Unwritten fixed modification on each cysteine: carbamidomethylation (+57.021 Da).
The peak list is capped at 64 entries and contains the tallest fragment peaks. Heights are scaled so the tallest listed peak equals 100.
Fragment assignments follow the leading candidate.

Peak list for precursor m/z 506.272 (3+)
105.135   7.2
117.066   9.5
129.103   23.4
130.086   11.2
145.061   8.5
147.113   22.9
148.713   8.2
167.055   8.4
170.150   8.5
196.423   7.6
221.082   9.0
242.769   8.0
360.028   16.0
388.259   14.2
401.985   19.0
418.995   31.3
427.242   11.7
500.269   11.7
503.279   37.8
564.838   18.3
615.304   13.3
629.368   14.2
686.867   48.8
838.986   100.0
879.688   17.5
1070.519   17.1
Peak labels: 147.11 (y1 +K), 388.26 (y4 +GAL), 503.28 (y5 +N(deam)), 564.84 (y10++), 629.37 (y11++ +E), 686.87 (y12++ +D), 145.06 (b2 +GS), 129.10 (y1-H2O), 130.09 (y1-NH3), 117.07 (a2), 500.27 (prec-H2O+++)
Possible peptides:
1) GSDELREKVN(deam)GALK - probable, 90%
PTMs: deamidation on N10; Molecular formula: C63H109N19O24; Monoisotopic mass: 1515.7893 Da; Bond coverage: 6 of 13

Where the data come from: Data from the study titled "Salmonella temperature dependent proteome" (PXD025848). Taxonomy: Salmonella enterica subsp. enterica serovar Typhimurium str. 14028S. Late-log cells lysed in 9.3 M urea; DTT reduction, iodoacetamide alkylation, LysC/trypsin digestion; nano-LC on PepMap C18 (50 cm, 180 min gradient) with Q Exactive Plus, data-dependent MS/MS, label-free quantification. The sample: strain: 14028s (NCTC 12023); genotype: wild type; material: whole cell lysate; treatment: growth temperature 20 °C; medium: LB medium. The proteins had been digested by trypsin.